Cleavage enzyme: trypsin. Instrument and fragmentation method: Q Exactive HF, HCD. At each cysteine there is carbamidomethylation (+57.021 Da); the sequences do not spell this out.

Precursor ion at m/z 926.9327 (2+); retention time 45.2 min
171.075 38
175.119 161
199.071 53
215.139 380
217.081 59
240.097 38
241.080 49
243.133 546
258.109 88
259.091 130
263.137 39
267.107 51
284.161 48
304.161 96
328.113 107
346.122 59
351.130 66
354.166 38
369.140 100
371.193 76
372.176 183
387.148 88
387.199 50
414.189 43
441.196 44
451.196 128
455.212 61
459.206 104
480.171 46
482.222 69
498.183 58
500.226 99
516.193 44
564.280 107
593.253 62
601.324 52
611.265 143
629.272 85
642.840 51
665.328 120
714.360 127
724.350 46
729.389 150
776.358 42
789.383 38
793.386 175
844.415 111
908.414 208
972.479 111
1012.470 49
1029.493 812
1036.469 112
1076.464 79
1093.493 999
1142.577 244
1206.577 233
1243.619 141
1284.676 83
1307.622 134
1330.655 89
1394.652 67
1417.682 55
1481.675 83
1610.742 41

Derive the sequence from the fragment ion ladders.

The precursor ion at m/z 926.9327 carries charge 2+, so its neutral mass is 1851.851 Da.

y ions: C-terminus first, starting mass water plus a proton (19.018):
y1 175.119: +156.101 = R
y2 304.161: +129.042 = E
y3 451.196: +147.035 = M(+15.99)
y4 564.280: +113.084 = L/I
y5 665.328: +101.048 = T
y6 793.386: +128.058 = Q
y7 908.414: +115.028 = D
y8 1036.469: +128.055 = Q
y9 1093.493: +57.024 = G
y10 1206.577: +113.084 = L/I
y11 1307.622: +101.045 = T
y12 1394.652: +87.030 = S
y13 1481.675: +87.023 = S
From the end of the y ladder to the whole peptide (MH+): 371.18 = a gap, left open

Series: b; read from: N-terminus; start: a proton (1.007):
b2 243.133: +242.126 = tentatively E + L/I, or K + N, order unknown
b3 372.176: +129.043 = E
b4 459.206: +87.030 = S

Sequence with mass gaps: [gap 242.126]ESSTLGQDQTLM(+15.99)ER. Read L as L or I.

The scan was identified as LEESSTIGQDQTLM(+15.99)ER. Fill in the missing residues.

Gap 242.126 -> LE (242.127)
Its calculated mass is 1851.852 Da, and the precursor gives 1851.851.

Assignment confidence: near certain
Marked peaks:
* 175.119 = y1 +R
* 304.161 = y2 +E
* 451.196 = y3 +M(+15.99)
* 564.280 = y4 +L
* 665.328 = y5 +T
* 793.386 = y6 +Q
* 908.414 = y7 +D
* 1036.469 = y8 +Q
* 1093.493 = y9 +G
* 1206.577 = y10 +I
* 1307.622 = y11 +T
* 1394.652 = y12 +S
* 1481.675 = y13 +S
* 1610.742 = y14 +E
* 243.133 = b2 +LE
* 372.176 = b3 +E
* 459.206 = b4 +S
* 387.199 = y3-CH4SO
* 729.389 = y6-CH4SO
* 776.358 = y6-NH3
* 844.415 = y7-CH4SO
* 972.479 = y8-CH4SO
* 1029.493 = y9-CH4SO
* 1076.464 = y9-NH3
* 1142.577 = y10-CH4SO
* 1243.619 = y11-CH4SO
* 1330.655 = y12-CH4SO
* 1417.682 = y13-CH4SO
* 354.166 = b3-H2O
* 441.196 = b4-H2O
* 629.272 = b6-H2O
* 215.139 = a2
* 199.071 = int. ES-H2O
* 217.081 = int. ES
* 241.080 = int. EE-H2O
* 259.091 = int. EE
* 328.113 = int. EES-H2O
* 346.122 = int. EES